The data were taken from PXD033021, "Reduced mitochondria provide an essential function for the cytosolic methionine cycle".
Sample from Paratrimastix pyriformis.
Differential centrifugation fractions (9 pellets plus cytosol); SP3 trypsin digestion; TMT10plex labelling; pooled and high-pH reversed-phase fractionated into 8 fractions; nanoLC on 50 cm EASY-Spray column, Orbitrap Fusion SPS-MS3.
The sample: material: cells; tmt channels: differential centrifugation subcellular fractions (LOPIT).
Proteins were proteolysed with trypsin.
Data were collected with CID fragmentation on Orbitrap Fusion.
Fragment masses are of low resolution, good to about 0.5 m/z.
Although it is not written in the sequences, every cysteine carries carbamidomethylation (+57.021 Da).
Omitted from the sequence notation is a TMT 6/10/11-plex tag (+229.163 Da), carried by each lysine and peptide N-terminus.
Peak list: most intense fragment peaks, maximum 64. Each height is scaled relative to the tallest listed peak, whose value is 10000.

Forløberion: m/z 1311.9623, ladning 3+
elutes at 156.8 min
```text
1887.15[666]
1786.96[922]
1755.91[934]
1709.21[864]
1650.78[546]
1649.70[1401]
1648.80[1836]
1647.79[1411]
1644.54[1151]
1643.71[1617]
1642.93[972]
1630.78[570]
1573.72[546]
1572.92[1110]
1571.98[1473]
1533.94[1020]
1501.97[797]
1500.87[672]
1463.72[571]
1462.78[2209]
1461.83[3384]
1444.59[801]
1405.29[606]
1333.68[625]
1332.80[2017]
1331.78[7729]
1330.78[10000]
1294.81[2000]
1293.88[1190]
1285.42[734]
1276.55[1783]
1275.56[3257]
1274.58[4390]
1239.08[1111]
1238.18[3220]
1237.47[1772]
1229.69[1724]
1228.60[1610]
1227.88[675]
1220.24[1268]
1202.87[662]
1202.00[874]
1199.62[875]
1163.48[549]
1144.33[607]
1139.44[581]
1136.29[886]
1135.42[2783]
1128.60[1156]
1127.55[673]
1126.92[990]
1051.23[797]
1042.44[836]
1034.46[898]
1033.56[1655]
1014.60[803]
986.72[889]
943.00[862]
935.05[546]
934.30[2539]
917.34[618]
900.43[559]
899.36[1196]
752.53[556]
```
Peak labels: 934.30 (y9), 1033.56 (y10 +V), 1461.83 (y14), 1647.79 (y16 +DA), 1238.18 (y24^2), 752.53 (b5), 899.36 (b6 +F), 1127.55 (b9 +GGN), 1274.58 (b10 +F), 1571.98 (b13 +PSL), 1755.91 (b15 +AL), 986.72 (b17^2 +ES), 1051.23 (b18^2 +E), 1144.33 (b20^2 +SV), 1202.00 (b21^2 +D), 1237.47 (b22^2 +A), 1500.87 (b27^2), 1630.78 (y16-NH3), 1229.69 (y24-H2O^2), 1293.88 (b23-H2O^2), 1330.78 (y13 or y26^2), 900.43 (b6+i), 1034.46 (y10+i), 1275.56 (b10+i), 1462.78 (y14+i), 1572.92 (b13+i)
Candidates, best first:
1. YNSGTFGGNFPSLALESESVDAMPAEVSSQLTAN[Deamidated]GR (low)
2. YNSGTFGGNFPSLALESESVDAMPAEVSSQ[Deamidated]LTANGR (very low)
The fragments leave the site open.